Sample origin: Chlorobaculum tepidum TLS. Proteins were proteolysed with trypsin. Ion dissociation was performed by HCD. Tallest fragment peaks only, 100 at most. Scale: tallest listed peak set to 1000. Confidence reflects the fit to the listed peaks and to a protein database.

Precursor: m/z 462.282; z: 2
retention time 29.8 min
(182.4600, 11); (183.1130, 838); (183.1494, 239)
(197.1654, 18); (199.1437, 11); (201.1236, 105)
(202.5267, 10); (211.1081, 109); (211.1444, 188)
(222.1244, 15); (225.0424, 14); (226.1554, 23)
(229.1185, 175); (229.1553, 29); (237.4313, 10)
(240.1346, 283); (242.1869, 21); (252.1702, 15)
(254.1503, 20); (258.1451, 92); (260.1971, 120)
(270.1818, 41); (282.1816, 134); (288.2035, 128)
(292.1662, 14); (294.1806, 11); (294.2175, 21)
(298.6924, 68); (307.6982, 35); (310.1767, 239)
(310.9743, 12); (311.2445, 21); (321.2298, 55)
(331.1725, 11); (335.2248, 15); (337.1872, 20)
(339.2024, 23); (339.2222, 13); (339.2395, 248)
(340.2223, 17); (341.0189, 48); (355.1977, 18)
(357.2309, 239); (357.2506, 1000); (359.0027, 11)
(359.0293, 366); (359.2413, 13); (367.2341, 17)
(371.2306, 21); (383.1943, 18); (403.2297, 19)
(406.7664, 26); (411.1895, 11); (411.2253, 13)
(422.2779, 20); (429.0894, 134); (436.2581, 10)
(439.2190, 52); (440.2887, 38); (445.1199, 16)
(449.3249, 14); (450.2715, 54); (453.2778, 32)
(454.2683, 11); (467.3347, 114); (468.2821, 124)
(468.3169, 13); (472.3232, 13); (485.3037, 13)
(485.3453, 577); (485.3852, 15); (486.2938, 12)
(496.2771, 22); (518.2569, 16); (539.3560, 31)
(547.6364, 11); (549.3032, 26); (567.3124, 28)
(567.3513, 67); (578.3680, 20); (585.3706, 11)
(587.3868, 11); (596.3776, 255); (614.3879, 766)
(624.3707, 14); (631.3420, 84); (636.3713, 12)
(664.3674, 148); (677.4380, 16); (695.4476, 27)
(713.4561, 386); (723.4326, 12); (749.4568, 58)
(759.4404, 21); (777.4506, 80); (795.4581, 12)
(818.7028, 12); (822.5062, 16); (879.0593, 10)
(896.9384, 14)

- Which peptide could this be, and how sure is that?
  (-17.03)-QVVEKPIK
ID confidence: 99%

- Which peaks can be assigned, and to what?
  a2 183.1130 | int. PI-28 183.1494 | int. VV 199.1437 | int. VE-28 201.1236 | b2 211.1081 | int. PI 211.1444 | int. KP 226.1554 | int. VE 229.1185 | int. EK-18 240.1346 | y2-18 242.1869 | int. EK 258.1451 | y2 260.1971 | a3 282.1816 | b3-18 292.1662 | y5-18(2+) 298.6924 | y5(2+) 307.6982 | b3 310.1767 | int. EKP-18 337.1872 | y3-18 339.2395 | y3-17 340.2223 | int. EKP 355.1977 | y6(2+) 357.2309 | y3 357.2506 | y7(2+) 406.7664 | a4 411.2253 | b4 439.2190 | precursor-18(2+) 453.2778 | int. VEKP 454.2683 | y4-18 467.3347 | int. EKPI 468.2821 | y4-17 468.3169 | y4 485.3453 | b5-18 549.3032 | b5 567.3124 | y5-18 596.3776 | y5 614.3879 | a6 636.3713 | b6 664.3674 | y6-18 695.4476 | y6 713.4561 | a7 749.4568 | b7-18 759.4404 | b7 777.4506

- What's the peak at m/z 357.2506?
  The peak at m/z 357.2506 is assigned to y3, which represents the last 3 residues (PIK), charge 1+.

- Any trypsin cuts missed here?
  None.

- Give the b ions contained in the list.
  b2, b3, b4, b5, b6 and b7.